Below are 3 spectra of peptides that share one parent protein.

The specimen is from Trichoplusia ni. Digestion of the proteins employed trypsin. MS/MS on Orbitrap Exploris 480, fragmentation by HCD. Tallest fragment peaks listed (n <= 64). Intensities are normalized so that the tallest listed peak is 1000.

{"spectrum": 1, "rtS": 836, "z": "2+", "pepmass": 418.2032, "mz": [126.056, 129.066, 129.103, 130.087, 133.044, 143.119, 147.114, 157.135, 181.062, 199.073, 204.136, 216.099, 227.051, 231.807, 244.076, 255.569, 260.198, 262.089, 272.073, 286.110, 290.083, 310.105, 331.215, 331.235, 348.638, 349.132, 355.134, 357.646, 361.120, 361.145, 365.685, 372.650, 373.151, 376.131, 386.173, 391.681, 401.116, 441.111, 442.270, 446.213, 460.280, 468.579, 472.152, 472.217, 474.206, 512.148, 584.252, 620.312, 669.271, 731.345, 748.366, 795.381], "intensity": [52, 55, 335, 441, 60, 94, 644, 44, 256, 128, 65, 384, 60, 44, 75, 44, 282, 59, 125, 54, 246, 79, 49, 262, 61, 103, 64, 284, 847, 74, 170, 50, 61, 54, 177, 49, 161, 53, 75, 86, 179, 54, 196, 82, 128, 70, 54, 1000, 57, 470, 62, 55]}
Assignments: 147.114 = y1 +K, 260.198 = y2 +I, 331.235 = y3 +A, 460.280 = y4 +E, 620.312 = y5 +C[Carbamidomethyl], 748.366 = y6 +Q, 216.099 = b2 +SQ, 376.131 = b3 +C[Carbamidomethyl], 129.103 = y1-H2O, 130.087 = y1-NH3, 442.270 = y4-H2O, 731.345 = y6-NH3, 365.685 = y6-H2O²⁺, 199.073 = b2-NH3, 262.089 = int C[Carbamidomethyl]E-CO, 272.073 = int C[Carbamidomethyl]E-H2O, 290.083 = int C[Carbamidomethyl]E, 361.120 = int C[Carbamidomethyl]EA, 474.206 = int C[Carbamidomethyl]EAI, 133.044 = immonium C(cam)
Rank 1: SQC[Carbamidomethyl]EAIK, 99%

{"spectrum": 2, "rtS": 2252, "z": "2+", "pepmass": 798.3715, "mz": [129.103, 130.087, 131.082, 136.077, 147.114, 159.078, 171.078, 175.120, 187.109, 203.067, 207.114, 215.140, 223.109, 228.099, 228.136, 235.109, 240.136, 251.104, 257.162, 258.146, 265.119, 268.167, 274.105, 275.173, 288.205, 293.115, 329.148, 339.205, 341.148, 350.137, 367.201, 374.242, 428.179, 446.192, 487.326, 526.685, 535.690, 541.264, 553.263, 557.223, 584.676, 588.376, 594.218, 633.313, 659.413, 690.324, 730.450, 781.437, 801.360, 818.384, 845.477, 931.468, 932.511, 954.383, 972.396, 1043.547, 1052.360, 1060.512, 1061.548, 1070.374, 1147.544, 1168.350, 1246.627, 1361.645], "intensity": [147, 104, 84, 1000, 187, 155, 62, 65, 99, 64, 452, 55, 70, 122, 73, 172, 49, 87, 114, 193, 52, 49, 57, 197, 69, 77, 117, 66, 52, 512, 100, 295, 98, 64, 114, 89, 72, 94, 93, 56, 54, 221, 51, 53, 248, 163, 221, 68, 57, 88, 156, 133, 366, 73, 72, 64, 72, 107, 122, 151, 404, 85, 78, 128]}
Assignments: 147.114 = y1 +K, 367.201 = y3 +GY, 553.263 = y5 +AD, 690.324 = y6 +H, 818.384 = y7 +Q, 931.468 = y8 +I, 1060.512 = y9 +E, 1147.544 = y10 +S, 1361.645 = y12 +DV, 235.109 = b2 +SF, 350.137 = b3 +D, 129.103 = y1-H2O, 130.087 = y1-NH3, 801.360 = y7-NH3, 207.114 = a2, 187.109 = int VS, 136.077 = immonium Y
Rank 1: SFDVSEIQHADGYK, 99%

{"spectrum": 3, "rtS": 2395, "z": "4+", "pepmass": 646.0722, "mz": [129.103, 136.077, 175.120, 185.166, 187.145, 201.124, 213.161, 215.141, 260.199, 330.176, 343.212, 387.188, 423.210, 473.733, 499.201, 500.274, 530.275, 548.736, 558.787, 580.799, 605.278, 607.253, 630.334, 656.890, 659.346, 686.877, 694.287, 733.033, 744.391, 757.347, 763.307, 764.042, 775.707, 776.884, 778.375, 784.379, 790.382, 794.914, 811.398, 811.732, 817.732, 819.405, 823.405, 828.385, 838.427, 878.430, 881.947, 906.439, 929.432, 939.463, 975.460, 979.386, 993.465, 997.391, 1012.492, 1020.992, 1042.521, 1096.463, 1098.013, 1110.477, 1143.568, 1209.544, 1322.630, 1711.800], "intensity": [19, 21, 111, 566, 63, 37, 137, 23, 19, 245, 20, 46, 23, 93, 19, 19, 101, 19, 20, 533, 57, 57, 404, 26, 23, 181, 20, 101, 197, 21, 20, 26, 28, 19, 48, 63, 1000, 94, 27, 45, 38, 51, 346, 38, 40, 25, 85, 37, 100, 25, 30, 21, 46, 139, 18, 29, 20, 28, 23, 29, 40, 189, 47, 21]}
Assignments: 175.120 = y1 +R, 343.212 = y3 +PA, 659.346 = y5 +RC[Carbamidomethyl], 330.176 = y5²⁺, 423.210 = y7²⁺ +AD, 473.733 = y8²⁺ +T, 530.275 = y9²⁺ +I, 580.799 = y10²⁺ +T, 630.334 = y11²⁺ +V, 686.877 = y12²⁺ +L, 744.391 = y13²⁺ +D, 794.914 = y14²⁺ +T, 838.427 = y15²⁺ +S, 881.947 = y16²⁺ +S, 939.463 = y17²⁺ +D, 1020.992 = y18²⁺ +Y, 733.033 = y19³⁺ +R, 790.382 = y21³⁺ +GD, 823.405 = y22³⁺ +V, 213.161 = b2 +LV, 819.405 = b7, 906.439 = b8 +S, 993.465 = b9 +S, 1209.544 = b11 +TD, 605.278 = b11²⁺, 1322.630 = b12 +L, 757.347 = y6-NH3, 828.385 = y7-NH3, 929.432 = y8-NH3, 1042.521 = y9-NH3, 1143.568 = y10-NH3, 975.460 = b9-H2O, 185.166 = a2, 187.145 = int TI-CO, 201.124 = int VT, 215.141 = int TI, 136.077 = immonium Y
Rank 1: LVGDRYDSSTDLVTITADRC[Carbamidomethyl]PAR, 99%

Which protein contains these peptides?
28S ribosomal protein S35, mitochondrial (LOC113508990, A0A7E5X5V2).

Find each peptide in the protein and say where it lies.
SQCEAIK (133-139), LVGDRYDSSTDLVTITADRCPAR (205-227), SFDVSEIQHADGYK (295-308).

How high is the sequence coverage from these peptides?
Coverage: 44 of 343 residues, 13%.